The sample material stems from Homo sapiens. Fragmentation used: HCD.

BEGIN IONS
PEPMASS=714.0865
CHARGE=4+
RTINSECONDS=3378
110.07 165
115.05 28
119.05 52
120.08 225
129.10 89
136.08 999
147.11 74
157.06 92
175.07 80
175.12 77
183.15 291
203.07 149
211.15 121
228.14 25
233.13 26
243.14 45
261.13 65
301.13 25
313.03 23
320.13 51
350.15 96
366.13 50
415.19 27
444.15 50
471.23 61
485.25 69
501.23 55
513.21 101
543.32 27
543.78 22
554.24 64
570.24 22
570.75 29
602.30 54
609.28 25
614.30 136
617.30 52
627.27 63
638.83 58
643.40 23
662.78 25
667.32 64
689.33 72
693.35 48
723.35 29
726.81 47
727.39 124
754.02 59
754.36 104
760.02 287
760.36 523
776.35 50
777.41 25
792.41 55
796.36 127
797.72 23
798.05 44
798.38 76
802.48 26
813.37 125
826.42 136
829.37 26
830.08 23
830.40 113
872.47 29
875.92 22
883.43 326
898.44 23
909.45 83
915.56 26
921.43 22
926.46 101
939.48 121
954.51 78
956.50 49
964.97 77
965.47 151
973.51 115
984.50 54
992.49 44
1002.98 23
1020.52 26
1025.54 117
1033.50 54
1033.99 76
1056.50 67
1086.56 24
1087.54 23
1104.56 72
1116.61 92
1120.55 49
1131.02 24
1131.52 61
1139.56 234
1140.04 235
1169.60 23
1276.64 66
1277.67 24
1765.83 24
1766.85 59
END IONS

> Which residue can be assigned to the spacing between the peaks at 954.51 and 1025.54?
The spacing comes out at 71.03. That corresponds to alanine (A), residue mass 71.04.

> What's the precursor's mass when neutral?
The calculation (m/z − 1.00728) × 4 returns 2852.317 Da.

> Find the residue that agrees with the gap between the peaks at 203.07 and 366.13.
The gap comes to 163.06. The residue that fits is tyrosine (Y), residue mass 163.06.

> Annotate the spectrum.
y1 +R (175.12), y3 +YF (485.25), y4 +E (614.30), y7 +QVL (954.51), y8 +A (1025.54), y10 +HN (1276.64), y10²⁺ (638.83), y14²⁺ (883.43), y15²⁺ +Y (964.97), y16²⁺ +H (1033.50), y16³⁺ (689.33), y18³⁺ +PD (760.02), y19³⁺ +I (797.72), y20³⁺ +P (830.08), b2 +SD (203.07), b3 +Y (366.13), y18-NH3²⁺ (1131.02), a2 (175.07), int. PDH (350.15), int. PNFMH (627.27), int. PIPDHY (723.35), H immonium (110.07), F immonium (120.08), Y immonium (136.08), y18³⁺ iso1 (760.36), y19³⁺ iso1 (798.05), y19³⁺ iso2 (798.38), y15²⁺ iso1 (965.47), y16²⁺ iso1 (1033.99), y18-NH3²⁺ iso1 (1131.52)

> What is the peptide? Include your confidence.
SDYPIPDHYPNFMHNAQVLEYFR
Match confidence: confident

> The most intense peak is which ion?
For m/z 136.08, the assignment is Y immonium: the immonium ion of tyrosine.

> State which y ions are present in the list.
y1, y3, y4, y7, y8, y10, y14, y15, y16, y18, y19 and y20.

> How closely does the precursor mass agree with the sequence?
Computed m/z 714.0827, giving +5.3 ppm error.

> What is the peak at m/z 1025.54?
m/z 1025.54, ion y8, the last 8 residues (AQVLEYFR), charge 1+.